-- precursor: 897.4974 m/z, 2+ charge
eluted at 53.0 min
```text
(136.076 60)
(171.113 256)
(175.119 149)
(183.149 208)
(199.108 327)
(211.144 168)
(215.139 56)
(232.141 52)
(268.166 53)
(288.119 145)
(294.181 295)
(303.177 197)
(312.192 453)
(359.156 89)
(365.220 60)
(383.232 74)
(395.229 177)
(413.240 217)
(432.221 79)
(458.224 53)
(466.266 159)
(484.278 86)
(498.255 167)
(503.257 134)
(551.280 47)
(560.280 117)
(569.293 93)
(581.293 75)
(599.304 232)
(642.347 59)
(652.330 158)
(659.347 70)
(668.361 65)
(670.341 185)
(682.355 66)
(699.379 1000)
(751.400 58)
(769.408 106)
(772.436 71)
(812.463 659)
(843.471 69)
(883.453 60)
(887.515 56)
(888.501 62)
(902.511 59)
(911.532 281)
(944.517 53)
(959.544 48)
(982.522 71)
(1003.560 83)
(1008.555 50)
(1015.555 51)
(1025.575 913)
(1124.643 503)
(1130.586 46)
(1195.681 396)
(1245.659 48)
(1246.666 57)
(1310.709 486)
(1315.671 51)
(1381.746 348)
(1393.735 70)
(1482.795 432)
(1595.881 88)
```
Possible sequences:
#1 TPITADAVNVLPVAEAGR | 90%
Mods: none; Molecular formula: C78H132N22O26; Mass error: +6.6 ppm; Share of listed intensity explained: 88%; Cleavages seen: 15 of 17; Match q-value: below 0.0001; From protein: Probable allantoicase (alc, Q0RQQ6); Organism: Frankia alni; Residues whose order the peaks leave open: T1-P2, P12-V13
Ions assigned:
175.119 → y(1)
232.141 → y(2)
303.177 → y(3)
432.221 → y(4)
503.257 → y(5)
699.379 → y(7)
812.463 → y(8)
911.532 → y(9)
1025.575 → y(10)
1124.643 → y(11)
1195.681 → y(12)
1310.709 → y(13)
1381.746 → y(14)
1482.795 → y(15)
1595.881 → y(16)
199.108 → b(2)
312.192 → b(3)
413.240 → b(4)
484.278 → b(5)
599.304 → b(6)
670.341 → b(7)
769.408 → b(8)
883.453 → b(9)
982.522 → b(10)
682.355 → y(7)-NH3
1008.555 → y(10)-NH3
294.181 → b(3)-H2O
395.229 → b(4)-H2O
466.266 → b(5)-H2O
581.293 → b(6)-H2O
652.330 → b(7)-H2O
751.400 → b(8)-H2O
171.113 → a(2)
642.347 → a(7)
183.149 → internal-PI-CO
211.144 → internal-PI
215.139 → internal-IT
268.166 → internal-PVA
288.119 → internal-TAD
359.156 → internal-TADA
383.232 → internal-PITA
498.255 → internal-PITAD
569.293 → internal-PITADA

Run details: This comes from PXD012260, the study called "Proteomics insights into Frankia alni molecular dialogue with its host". Sample organism: Frankia alni ACN14a. Sample details: strain: ACN14a. Enzymatic digestion was performed using trypsin. Measurements were performed with Q Exactive as the instrument.